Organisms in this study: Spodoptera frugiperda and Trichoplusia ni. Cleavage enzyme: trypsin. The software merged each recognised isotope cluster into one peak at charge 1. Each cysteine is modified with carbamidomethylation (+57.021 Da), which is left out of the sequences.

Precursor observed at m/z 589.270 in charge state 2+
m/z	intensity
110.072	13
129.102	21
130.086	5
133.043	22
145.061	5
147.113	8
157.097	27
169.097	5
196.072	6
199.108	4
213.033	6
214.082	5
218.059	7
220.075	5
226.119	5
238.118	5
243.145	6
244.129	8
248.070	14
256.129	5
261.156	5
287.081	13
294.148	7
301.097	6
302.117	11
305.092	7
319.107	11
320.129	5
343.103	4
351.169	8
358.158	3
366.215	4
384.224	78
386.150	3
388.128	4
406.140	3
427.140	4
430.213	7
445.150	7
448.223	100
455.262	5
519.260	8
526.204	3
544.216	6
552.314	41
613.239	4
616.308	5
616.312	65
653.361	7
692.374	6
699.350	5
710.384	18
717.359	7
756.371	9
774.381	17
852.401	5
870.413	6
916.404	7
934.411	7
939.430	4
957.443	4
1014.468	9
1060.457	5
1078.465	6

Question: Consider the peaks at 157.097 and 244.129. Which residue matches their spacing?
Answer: The gap equals 87.032 and corresponds to serine (S), which has a residue mass of 87.032.

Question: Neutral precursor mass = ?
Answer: The m/z less the proton mass (1.00728), all multiplied by 2, is 1176.525 Da.

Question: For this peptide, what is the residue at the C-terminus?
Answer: K = lysine.

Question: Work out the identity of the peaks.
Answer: a(2) 129.10; y(1)-NH3 130.09; imm C(cam) 133.04; internal GS 145.06; y(1) 147.11; b(2) 157.10; internal PA 169.10; internal TP 199.11; internal CG 218.06; internal SC-CO 220.08; b(3)-H2O 226.12; internal GTP-H2O 238.12; b(3) 244.13; internal SC 248.07; internal GTP 256.13; internal GSC-H2O 287.08; y(2) 294.15; internal CGT-H2O 301.10; internal PGM[+15.9949] 302.12; internal GSC 305.09; internal CGT 319.11; y(3) 351.17; y(4)-CH4SO 384.22; b(4)-H2O 386.15; internal SCGT 406.14; y(4)-H2O 430.21; y(4) 448.22; y(5)-CH4SO 455.26; y(5) 519.26; b(6)-H2O 544.22; y(6)-CH4SO 552.31; y(6) 616.31; y(7)-CH4SO 653.36; y(7)-H2O 699.35; y(8)-CH4SO 710.38; y(7) 717.36; y(8)-H2O 756.37; y(8) 774.38; y(9)-CH4SO 870.41; y(9)-H2O 916.40; y(9) 934.41; y(10)-CH4SO 957.44; y(11)-CH4SO 1014.47; y(11)-H2O 1060.46; y(11) 1078.47

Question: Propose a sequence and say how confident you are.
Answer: VGSCGTPAPGM[+15.9949]K
Est. probability: 99%
Alternative assignments: none in contention

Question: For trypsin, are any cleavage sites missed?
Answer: Missed cleavages: none.